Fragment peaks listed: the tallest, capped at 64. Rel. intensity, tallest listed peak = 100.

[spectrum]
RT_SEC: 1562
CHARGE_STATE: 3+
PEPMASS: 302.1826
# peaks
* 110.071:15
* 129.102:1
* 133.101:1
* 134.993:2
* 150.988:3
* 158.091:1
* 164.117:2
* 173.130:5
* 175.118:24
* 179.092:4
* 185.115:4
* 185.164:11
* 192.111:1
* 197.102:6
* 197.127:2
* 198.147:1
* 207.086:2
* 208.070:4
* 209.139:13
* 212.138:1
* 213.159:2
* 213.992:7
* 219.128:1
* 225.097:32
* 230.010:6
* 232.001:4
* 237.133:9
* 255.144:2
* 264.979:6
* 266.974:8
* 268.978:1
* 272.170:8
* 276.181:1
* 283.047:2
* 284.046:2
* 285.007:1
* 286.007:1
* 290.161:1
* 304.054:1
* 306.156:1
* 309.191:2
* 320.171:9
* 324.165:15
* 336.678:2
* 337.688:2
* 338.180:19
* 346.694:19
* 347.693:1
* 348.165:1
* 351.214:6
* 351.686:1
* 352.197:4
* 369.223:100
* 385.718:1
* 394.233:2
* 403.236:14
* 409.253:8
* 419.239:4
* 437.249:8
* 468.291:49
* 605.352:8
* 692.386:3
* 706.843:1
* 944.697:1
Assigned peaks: 175.118 [y1 +R], 272.170 [y2 +P], 369.223 [y3 +P], 185.115 [y3^2], 468.291 [y4 +V], 605.352 [y5 +H], 692.386 [y6 +S], 346.694 [y6^2], 403.236 [y7^2 +L], 213.159 [b2 +VL], 437.249 [b4 +SH], 219.128 [b4^2], 158.091 [y1-17], 255.144 [y2-17], 351.214 [y3-18], 352.197 [y3-17], 337.688 [y6-18^2], 338.180 [y6-17^2], 394.233 [y7-18^2], 419.239 [b4-18], 185.164 [a2], 409.253 [a4], 197.102 [internal SH-28], 197.127 [internal VP], 207.086 [internal SH-18], 209.139 [internal HV-28], 225.097 [internal SH], 237.133 [internal HV], 306.156 [internal SHV-18], 324.165 [internal SHV], 110.071 [imm H]
Peptide: VLSHVPPR [confident, 99%]
Precursor error: -3.4 ppm | Bonds covered: 7 of 7 | Precursor neutral mass: 903.526 Da

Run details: Species: Homo sapiens. Frag. method: HCD.